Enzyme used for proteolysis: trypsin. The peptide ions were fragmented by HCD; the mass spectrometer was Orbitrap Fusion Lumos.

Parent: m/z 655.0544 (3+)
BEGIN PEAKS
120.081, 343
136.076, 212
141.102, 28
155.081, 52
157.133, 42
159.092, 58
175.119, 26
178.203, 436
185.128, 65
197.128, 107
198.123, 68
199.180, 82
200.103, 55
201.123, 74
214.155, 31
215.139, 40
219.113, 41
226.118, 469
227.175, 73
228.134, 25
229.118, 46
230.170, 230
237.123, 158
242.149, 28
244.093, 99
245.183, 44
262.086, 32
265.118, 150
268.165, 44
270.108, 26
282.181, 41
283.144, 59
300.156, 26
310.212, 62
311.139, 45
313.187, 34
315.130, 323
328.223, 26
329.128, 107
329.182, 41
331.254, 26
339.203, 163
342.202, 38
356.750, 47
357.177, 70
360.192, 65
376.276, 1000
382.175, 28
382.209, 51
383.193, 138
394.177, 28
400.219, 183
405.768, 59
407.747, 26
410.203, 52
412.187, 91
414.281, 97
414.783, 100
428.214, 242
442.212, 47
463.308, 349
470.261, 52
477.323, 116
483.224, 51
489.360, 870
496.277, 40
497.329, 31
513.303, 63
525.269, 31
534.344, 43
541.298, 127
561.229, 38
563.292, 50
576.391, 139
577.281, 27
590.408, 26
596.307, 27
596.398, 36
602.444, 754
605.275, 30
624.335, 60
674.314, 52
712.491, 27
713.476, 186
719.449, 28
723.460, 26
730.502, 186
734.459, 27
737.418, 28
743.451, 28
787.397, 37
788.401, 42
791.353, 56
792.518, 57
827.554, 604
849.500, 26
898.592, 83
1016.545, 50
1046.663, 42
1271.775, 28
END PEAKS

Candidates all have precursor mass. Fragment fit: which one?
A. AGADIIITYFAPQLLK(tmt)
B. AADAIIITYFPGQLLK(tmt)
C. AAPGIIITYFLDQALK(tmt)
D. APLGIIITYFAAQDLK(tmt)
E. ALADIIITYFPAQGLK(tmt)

A, sequence AGADIIITYFAPQLLK(tmt).

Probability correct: 99%
Matched peaks: 376.276 = y_1, 489.360 = y_2, 245.183 = y_2(2+), 602.444 = y_3, 730.502 = y_4, 827.554 = y_5, 414.281 = y_5(2+), 898.592 = y_6, 200.103 = b_3, 315.130 = b_4, 428.214 = b_5, 541.298 = b_6, 712.491 = y_4-H2O, 713.476 = y_4-NH3, 405.768 = y_5-NH3(2+), 410.203 = b_5-H2O, 737.418 = b_8-H2O, 400.219 = a_5, 513.303 = a_6, 197.128 = int. IT-H2O, 198.123 = int. PQ-CO, 199.180 = int. II-CO, 201.123 = int. DI-CO, 214.155 = int. QL-CO, 215.139 = int. IT, 219.113 = int. FA, 226.118 = int. PQ, 227.175 = int. II, 229.118 = int. DI, 237.123 = int. TY-CO, 242.149 = int. QL, 244.093 = int. GAD, 265.118 = int. TY, 283.144 = int. YF-CO, 300.156 = int. ADI, 310.212 = int. IIT-H2O, 311.139 = int. YF, 328.223 = int. IIT, 339.203 = int. PQL, 342.202 = int. DII, 357.177 = int. GADI, 382.175 = int. YFA, 394.177 = int. TYF-H2O, 412.187 = int. TYF, 483.224 = int. TYFA, 525.269 = int. ITYF, 120.081 = imm F, 136.076 = imm Y, 230.170 = intact tag, 414.783 = y_5(2+) M+1